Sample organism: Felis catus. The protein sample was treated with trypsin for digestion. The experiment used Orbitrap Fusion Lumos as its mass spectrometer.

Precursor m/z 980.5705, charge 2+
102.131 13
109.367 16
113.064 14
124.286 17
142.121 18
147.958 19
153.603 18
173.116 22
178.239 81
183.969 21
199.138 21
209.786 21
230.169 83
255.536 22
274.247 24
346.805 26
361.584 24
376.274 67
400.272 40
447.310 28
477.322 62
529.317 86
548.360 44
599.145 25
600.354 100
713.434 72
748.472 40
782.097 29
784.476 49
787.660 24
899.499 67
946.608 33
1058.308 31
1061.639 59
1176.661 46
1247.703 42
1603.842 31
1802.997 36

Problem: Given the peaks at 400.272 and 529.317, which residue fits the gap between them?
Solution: They sit 129.045 apart, and that matches glutamate (E) (residue mass 129.043).

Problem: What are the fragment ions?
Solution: 376.274 y_1, 477.322 y_2, 548.360 y_3, 748.472 y_5, 946.608 y_7, 1061.639 y_8, 1176.661 y_9, 1247.703 y_10, 400.272 b_2, 529.317 b_3, 600.354 b_4, 713.434 b_5, 784.476 b_6, 899.499 b_7, 230.169 cleaved tag

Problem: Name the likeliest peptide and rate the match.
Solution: [+229.1629]-GLEAIAN[+0.9840]DVVSLATK[+229.1629]
Match probability: 0.99